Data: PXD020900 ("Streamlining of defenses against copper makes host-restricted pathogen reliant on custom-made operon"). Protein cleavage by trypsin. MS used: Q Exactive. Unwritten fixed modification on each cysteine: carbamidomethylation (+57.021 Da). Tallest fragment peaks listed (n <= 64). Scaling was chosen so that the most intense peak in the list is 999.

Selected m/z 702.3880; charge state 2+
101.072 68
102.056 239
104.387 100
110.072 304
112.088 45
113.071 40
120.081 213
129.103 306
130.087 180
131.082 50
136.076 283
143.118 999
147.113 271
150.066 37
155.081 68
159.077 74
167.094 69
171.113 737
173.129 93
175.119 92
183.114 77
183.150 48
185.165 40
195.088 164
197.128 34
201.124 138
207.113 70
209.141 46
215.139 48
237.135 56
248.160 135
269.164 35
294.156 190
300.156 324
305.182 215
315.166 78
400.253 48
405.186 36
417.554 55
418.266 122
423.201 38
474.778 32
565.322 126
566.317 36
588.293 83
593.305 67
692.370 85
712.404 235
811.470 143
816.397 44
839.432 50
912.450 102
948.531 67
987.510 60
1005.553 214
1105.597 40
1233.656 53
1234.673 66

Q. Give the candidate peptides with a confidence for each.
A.
  GIEVGHVFFLGTK (99%)

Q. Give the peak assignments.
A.
a2	143.118
b2	171.113
b3	300.156
y1-H2O	129.103
immonium H	110.072
y1	147.113
immonium E	102.056
y6	712.404
y3	305.182
y9	1005.553
immonium F	120.081
VGH internal	294.156
y1-NH3	130.087
GH internal	195.088
y7	811.470
y2	248.160
y4	418.266
b7	692.370
GT internal	159.077
GH-CO internal	167.094
b6	593.305
y8	948.531
HV internal	237.135
y11	1233.656
GT-CO internal	131.082
y4-H2O	400.253
HV-CO internal	209.141
EVGH internal	423.201

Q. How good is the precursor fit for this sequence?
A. m/z calculated: 702.3877. Resulting error: +0.4 ppm.

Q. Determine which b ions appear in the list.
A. b2, b3, b6 and b7.

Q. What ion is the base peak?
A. What appears at m/z 143.118 is a2, namely the first 2 residues (GI), charge 1+, minus CO.